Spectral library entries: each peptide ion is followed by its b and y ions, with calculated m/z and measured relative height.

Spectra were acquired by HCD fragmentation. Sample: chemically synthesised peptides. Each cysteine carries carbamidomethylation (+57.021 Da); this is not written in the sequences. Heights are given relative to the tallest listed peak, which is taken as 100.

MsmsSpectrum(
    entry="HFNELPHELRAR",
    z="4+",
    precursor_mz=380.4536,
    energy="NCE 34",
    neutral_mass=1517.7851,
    mz=[175.119, 246.156, 258.174, 261.152, 285.135, 293.503, 322.696, 374.212, 391.225, 399.178, 439.751, 496.293, 515.341, 528.220, 560.815, 617.836, 641.304, 644.384, 781.443],
    int=[15, 4, 12, 3, 30, 6, 8, 2, 56, 20, 100, 3, 5, 38, 2, 1, 2, 7, 2],
    assignment=["y1", "y2", "y4++", "y6+++", "b2", "y7+++", "y5++", "y9+++", "y6++", "b3", "y7++", "y8++", "y4", "b4", "y9++", "y10++", "b5", "y5", "y6"]
)

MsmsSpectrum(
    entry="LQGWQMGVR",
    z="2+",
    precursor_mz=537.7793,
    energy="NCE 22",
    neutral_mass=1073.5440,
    mz=[175.119, 242.150, 299.171, 331.209, 462.249, 481.237, 485.251, 590.308, 613.309, 744.350, 776.387, 833.409, 900.440, 961.467],
    int=[4, 49, 6, 7, 7, 15, 3, 11, 2, 1, 7, 100, 2, 2],
    assignment=["y1", "b2", "b3", "y3", "y4", "y8++", "b4", "y5", "b5", "b6", "y6", "y7", "b8", "y8"]
)

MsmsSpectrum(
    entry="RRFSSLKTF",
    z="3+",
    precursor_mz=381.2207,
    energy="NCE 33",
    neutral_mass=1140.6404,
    mz=[157.108, 166.086, 267.134, 274.159, 313.210, 317.675, 374.217, 438.264, 488.788, 547.310, 634.342, 747.426],
    int=[4, 77, 14, 2, 1, 24, 14, 100, 4, 2, 5, 8],
    assignment=["b2++", "y1", "y2", "b4++", "b2", "b5++", "b6++", "b7++", "b8++", "b4", "b5", "b6"]
)

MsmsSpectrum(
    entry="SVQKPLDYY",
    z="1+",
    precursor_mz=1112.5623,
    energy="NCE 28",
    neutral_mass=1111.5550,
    mz=[187.108, 315.166, 443.261, 540.314, 653.398, 670.308, 768.425, 798.403, 926.462, 931.488],
    int=[21, 56, 10, 7, 17, 100, 39, 45, 10, 28],
    assignment=["b2", "b3", "b4", "b5", "b6", "y5", "b7", "y6", "y7", "b8"]
)

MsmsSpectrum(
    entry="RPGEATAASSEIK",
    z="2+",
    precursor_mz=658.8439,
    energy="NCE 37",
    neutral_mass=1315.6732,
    mz=[147.113, 254.161, 260.197, 342.177, 377.696, 389.239, 421.212, 440.225, 476.271, 563.304, 580.793, 612.310, 634.341, 683.347, 754.384, 806.425, 841.416, 877.463, 928.448, 1057.491, 1160.579, 1170.575],
    int=[49, 3, 36, 7, 17, 2, 6, 5, 3, 4, 1, 5, 2, 18, 18, 1, 13, 2, 19, 100, 3, 11],
    assignment=["y1", "b2", "y2", "b7++", "b8++", "y3", "b9++", "b4", "y4", "y5", "y12++", "b6", "y6", "b7", "b8", "y8", "b9", "y9", "b10", "b11", "y12", "b12"]
)

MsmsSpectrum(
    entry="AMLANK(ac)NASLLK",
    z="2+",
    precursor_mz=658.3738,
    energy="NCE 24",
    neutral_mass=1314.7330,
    mz=[147.113, 203.085, 260.197, 316.169, 373.281, 387.206, 460.313, 465.274, 500.793, 501.249, 531.350, 557.335, 622.855, 645.393, 671.354, 785.397, 815.499, 856.435, 929.541, 943.467, 1000.579, 1056.551, 1113.663, 1169.635],
    int=[20, 60, 15, 45, 7, 16, 15, 14, 18, 5, 10, 100, 13, 33, 7, 3, 23, 3, 67, 2, 86, 4, 35, 5],
    assignment=["y1", "b2", "y2", "b3", "y3", "b4", "y4", "y8++", "y9++", "b5", "y5", "y10++", "y11++", "y6", "b6", "b7", "y7", "b8", "y8", "b9", "y9", "b10", "y10", "b11"]
)

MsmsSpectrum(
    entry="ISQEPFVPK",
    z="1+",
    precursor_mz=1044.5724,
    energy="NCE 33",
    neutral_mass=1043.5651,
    mz=[147.113, 201.123, 244.166, 329.182, 343.234, 458.225, 555.277, 587.355, 702.346, 801.414],
    int=[8, 5, 100, 17, 17, 73, 21, 65, 43, 42],
    assignment=["y1", "b2", "y2", "b3", "y3", "b4", "b5", "y5", "b6", "b7"]
)

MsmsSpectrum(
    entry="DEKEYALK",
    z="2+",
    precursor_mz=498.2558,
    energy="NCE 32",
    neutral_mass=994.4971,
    mz=[147.113, 245.077, 260.197, 331.234, 373.172, 376.221, 440.742, 494.297, 502.214, 623.340, 665.278, 736.315, 751.435, 849.399, 880.477],
    int=[100, 24, 43, 26, 4, 60, 51, 39, 26, 96, 14, 32, 86, 11, 5],
    assignment=["y1", "b2", "y2", "y3", "b3", "y6++", "y7++", "y4", "b4", "y5", "b5", "b6", "y6", "b7", "y7"]
)

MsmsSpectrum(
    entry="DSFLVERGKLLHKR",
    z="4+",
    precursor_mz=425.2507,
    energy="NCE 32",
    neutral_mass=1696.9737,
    mz=[175.119, 203.066, 220.640, 277.182, 303.214, 333.724, 336.558, 379.572, 412.595, 426.282, 440.273, 450.289, 499.312, 504.333, 528.323, 553.357, 568.854, 618.388, 666.441, 674.930, 851.557],
    int=[25, 15, 14, 8, 12, 7, 3, 10, 55, 2, 31, 99, 37, 8, 4, 16, 29, 100, 10, 50, 2],
    assignment=["y1", "b2", "y3++", "y4++", "y2", "y5++", "y8+++", "y9+++", "y10+++", "y7++", "y3", "y11+++", "y12+++", "y8++", "y13+++", "y4", "y9++", "y10++", "y5", "y11++", "y7"]
)

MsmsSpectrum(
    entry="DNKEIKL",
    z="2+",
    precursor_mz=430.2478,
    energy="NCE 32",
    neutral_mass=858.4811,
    mz=[132.102, 230.077, 260.197, 315.713, 358.172, 372.734, 373.281, 487.215, 502.324, 600.299, 630.419, 728.394, 744.461],
    int=[75, 21, 81, 15, 28, 44, 22, 100, 23, 49, 40, 14, 4],
    assignment=["y1", "b2", "y2", "y5++", "b3", "y6++", "y3", "b4", "y4", "b5", "y5", "b6", "y6"]
)

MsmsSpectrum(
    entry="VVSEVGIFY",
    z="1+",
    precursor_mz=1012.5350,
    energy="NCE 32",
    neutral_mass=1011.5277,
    mz=[199.144, 286.176, 329.150, 415.219, 514.287, 571.309, 684.393],
    int=[46, 17, 56, 100, 19, 52, 15],
    assignment=["b2", "b3", "y2", "b4", "b5", "b6", "b7"]
)

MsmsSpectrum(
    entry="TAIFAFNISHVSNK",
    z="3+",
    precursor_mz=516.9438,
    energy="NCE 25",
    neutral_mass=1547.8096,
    mz=[147.113, 173.092, 261.156, 286.176, 348.188, 433.245, 447.256, 449.741, 504.282, 523.275, 558.793, 584.315, 632.328, 671.347, 688.870, 724.388, 784.431, 898.474, 1045.542, 1116.580],
    int=[4, 35, 9, 12, 7, 1, 3, 4, 2, 24, 51, 6, 100, 17, 63, 10, 5, 7, 5, 7],
    assignment=["y1", "b2", "y2", "b3", "y3", "b4", "y4", "y8++", "b5", "y9++", "y10++", "y5", "y11++", "y6", "y12++", "y13++", "y7", "y8", "y9", "y10"]
)